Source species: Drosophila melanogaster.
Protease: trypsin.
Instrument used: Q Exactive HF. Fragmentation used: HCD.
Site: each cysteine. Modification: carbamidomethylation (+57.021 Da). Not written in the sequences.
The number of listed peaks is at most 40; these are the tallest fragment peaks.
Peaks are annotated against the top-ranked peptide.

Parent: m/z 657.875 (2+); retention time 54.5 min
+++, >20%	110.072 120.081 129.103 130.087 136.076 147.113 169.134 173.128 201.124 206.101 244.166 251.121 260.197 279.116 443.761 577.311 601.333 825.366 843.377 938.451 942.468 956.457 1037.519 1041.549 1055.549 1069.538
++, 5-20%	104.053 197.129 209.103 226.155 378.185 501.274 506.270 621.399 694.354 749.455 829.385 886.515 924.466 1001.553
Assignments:
- 147.11: y1+
- 260.20: y2+
- 621.40: y5+
- 749.46: y6+
- 886.52: y7+
- 443.76: y7++
- 501.27: y8++
- 601.33: y10++
- 201.12: b2+
- 694.35: b6+
- 942.47: b8+
- 1055.55: b9+
- 129.10: y1-H2O+
- 130.09: y1-NH3+
- 924.47: b8-H2O+
- 173.13: a2+
- 110.07: immonium H
- 120.08: immonium F
Putative peptide: ISLDHQTFLIK (confidence 99%)
Modified residues: none
Monoisotopic mass: 1313.7343 Da
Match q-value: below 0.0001
Organism: Drosophila melanogaster
Order taken from the database: T7-F8